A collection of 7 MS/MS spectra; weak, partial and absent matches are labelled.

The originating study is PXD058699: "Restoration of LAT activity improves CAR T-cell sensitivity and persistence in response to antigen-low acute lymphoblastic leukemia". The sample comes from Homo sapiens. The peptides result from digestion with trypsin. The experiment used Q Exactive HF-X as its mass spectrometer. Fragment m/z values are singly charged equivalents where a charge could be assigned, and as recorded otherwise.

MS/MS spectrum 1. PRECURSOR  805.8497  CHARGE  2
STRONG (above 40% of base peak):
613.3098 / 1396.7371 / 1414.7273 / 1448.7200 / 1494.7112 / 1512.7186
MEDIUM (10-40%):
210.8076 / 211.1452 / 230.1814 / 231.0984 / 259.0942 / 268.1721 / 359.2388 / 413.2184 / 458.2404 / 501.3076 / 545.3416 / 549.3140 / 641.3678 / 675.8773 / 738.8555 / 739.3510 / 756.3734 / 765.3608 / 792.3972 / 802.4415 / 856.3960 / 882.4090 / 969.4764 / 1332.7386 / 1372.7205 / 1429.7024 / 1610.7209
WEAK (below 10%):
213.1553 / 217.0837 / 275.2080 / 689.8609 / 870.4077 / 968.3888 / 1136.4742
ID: K[Label:2H(4)]PFS[Phospho]VSST[Phospho]PTM[Oxidation]SR[Label:13C(6)]
Confidence: 0.60
Lower-ranked matches: K[Label:2H(4)]PFS[Phospho]VS[Phospho]STPTM[Oxidation]SR[Label:13C(6)] 0.20; K[Label:2H(4)]PFS[Phospho]VSS[Phospho]TPTM[Oxidation]SR[Label:13C(6)] 0.20
Too few site-determining ions to place the modification firmly.
Identified fragments for the leading candidate: b2-NH3+ 213.16; b2+ 230.18; y2+ 268.17; b3-H2O+ 359.24; b5-H3PO4+ 545.34; y5+ 613.31; y8-H3PO4+ 870.41; y8+ 968.39; y9-H3PO4+ 969.48; y10-H3PO4+ 1136.47

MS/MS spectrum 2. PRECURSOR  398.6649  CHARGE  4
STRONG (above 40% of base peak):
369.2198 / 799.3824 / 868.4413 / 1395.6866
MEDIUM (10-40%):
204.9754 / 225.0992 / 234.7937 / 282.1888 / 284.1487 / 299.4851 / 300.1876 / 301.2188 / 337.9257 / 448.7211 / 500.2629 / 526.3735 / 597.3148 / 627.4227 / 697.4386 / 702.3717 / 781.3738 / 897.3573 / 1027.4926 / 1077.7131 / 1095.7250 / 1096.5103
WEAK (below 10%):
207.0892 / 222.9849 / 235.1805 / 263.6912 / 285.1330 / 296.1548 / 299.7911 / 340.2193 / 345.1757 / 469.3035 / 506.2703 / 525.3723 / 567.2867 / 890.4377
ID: R[Label:13C(6)]HS[Phospho]HSHS[Phospho]PMSTR[Label:13C(6)]
Confidence: 0.50
Lower-ranked matches: R[Label:13C(6)]HSHS[Phospho]HS[Phospho]PMSTR[Label:13C(6)] 0.25; R[Label:13C(6)]HS[Phospho]HS[Phospho]HSPMSTR[Label:13C(6)] 0.25
Too few site-determining ions to place the modification firmly.
Identified fragments for the leading candidate: y2+ 282.19; b2+ 300.19; y3+ 369.22; y4+ 500.26; b4-H3PO4+ 506.27; y5+ 597.31; y8-H3PO4+ 890.44; b7-H3PO4+ 897.36; y9-H3PO4+ 1027.49

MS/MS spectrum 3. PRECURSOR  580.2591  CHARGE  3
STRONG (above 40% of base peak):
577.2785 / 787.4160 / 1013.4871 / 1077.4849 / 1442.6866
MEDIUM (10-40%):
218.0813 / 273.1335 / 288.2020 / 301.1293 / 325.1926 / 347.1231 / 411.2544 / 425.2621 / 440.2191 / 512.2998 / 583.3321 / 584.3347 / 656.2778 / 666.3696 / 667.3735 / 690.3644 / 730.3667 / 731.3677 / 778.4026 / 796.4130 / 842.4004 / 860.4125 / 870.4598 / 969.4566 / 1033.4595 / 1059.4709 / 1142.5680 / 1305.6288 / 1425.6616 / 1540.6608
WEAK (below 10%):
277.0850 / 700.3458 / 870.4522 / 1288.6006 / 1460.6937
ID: TPHYGSQT[Phospho]PLHDGSR[Label:13C(6)]
Confidence: 0.90
Lower-ranked matches: TPHYGS[Phospho]QTPLHDGSR[Label:13C(6)] 0.05
Too few site-determining ions to place the modification firmly.
Identified fragments for the leading candidate: y3+ 325.19; y4+ 440.22; y5+ 577.28; y6+ 690.36; y7+ 787.42; y8-H3PO4+ 870.45; y11-H3PO4+ 1142.57; y12-H3PO4+ 1305.63; y13-H3PO4+ 1442.69; y13+ 1540.66

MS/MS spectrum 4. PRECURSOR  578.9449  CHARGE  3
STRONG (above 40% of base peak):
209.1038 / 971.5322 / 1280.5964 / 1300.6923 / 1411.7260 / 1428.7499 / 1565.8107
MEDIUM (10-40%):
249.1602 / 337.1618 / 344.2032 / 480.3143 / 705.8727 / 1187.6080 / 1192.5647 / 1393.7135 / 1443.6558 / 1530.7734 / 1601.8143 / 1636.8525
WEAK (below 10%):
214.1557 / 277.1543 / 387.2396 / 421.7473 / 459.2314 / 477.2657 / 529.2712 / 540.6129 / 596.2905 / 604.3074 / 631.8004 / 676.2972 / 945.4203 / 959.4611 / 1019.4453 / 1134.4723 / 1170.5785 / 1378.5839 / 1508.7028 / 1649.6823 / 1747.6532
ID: AHQITDES[Phospho]LESTR[Label:13C(6)]R[Label:13C(6)]
Confidence: 0.60
Lower-ranked matches: AHQITDESLES[Phospho]TR[Label:13C(6)]R[Label:13C(6)] 0.20; AHQITDESLEST[Phospho]R[Label:13C(6)]R[Label:13C(6)] 0.10
Too few site-determining ions to place the modification firmly.
Identified fragments for the leading candidate: b2+ 209.10; b3+ 337.16; y6++ 387.24; y7-H3PO4++ 421.75; y8-H3PO4+ 971.53; y10-H3PO4+ 1187.61; y11-H3PO4+ 1300.69; y12-H3PO4+ 1428.75; y12-H2O+ 1508.70; y13-H3PO4+ 1565.81

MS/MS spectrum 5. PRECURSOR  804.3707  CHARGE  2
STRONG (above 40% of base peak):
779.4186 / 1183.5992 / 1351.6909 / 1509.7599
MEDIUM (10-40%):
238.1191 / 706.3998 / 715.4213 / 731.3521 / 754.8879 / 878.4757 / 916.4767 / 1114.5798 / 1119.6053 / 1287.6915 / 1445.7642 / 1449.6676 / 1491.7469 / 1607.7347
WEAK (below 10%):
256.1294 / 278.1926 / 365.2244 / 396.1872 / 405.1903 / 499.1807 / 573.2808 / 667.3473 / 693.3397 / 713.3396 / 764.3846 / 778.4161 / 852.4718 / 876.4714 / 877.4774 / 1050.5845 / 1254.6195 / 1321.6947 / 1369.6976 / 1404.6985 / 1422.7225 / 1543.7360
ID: SAPAS[Phospho]PTHPGLM[Oxidation]SPR[Label:13C(6)]
Confidence: 0.95
Identified fragments: b3-H2O+ 238.12; b3+ 256.13; y2+ 278.19; y3+ 365.22; b5-H3PO4+ 396.19; b12-H3PO4++ 573.28; y7-CH4SO+ 715.42; b8-H3PO4+ 731.35; y7+ 779.42; y8+ 916.48; y10-CH4SO+ 1050.58; y10+ 1114.58; y11-H3PO4+ 1183.60; y13-H3PO4+ 1351.69; y14-H3PO4+ 1422.72; y13+ 1449.67; p+ 1607.73

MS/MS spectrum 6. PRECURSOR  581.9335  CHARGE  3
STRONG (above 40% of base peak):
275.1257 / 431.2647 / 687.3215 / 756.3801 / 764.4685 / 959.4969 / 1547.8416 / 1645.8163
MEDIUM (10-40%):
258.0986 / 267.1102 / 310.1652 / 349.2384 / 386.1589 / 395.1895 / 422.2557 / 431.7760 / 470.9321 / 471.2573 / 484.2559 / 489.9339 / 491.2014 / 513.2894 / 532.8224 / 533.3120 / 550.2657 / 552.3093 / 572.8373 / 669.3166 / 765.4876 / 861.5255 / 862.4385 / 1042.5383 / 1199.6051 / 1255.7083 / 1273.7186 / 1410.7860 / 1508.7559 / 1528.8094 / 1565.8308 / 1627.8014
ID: HHESIT[Phospho]PPSR[Label:13C(6)]S[Phospho]PTK[Label:2H(4)]
Confidence: 0.85
Lower-ranked matches: HHESIT[Phospho]PPS[Phospho]R[Label:13C(6)]SPTK[Label:2H(4)] 0.10
Too few site-determining ions to place the modification firmly.
Identified fragments for the leading candidate: HE internal 267.11; b2+ 275.13; y3+ 349.24; b3-H2O+ 386.16; y8-H3PO4++ 431.26; b4+ 491.20; b6-H3PO4+ 687.32; y7-H3PO4+ 764.47; y8-H3PO4+ 861.53; y7+ 862.44; y8+ 959.50; y9-H3PO4+ 1042.54; y13-H3PO4+ 1508.76

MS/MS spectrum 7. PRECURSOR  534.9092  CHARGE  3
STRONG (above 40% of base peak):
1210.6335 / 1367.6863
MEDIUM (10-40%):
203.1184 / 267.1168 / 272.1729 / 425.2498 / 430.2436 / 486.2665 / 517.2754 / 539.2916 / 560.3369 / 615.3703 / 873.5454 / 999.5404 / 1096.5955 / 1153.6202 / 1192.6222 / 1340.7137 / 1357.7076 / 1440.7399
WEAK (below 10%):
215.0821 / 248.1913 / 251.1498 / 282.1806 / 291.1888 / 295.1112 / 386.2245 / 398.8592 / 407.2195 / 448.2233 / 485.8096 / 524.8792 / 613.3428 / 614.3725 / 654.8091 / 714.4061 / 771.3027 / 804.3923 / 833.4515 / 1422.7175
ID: M[Oxidation]FGGPGT[Phospho]ASR[Label:13C(6)]PSSSR[Label:13C(6)]
Confidence: 0.90
Lower-ranked matches: M[Oxidation]FGGPGTAS[Phospho]R[Label:13C(6)]PSSSR[Label:13C(6)] 0.10
Too few site-determining ions to place the modification firmly.
Identified fragments for the leading candidate: a2+ 267.12; b2+ 295.11; y8++ 430.24; y5+ 539.29; y13++ 654.81; y10-H3PO4+ 999.54; y11-H3PO4+ 1096.60; y12-H3PO4+ 1153.62; y13-H3PO4+ 1210.63; y14-H3PO4+ 1357.71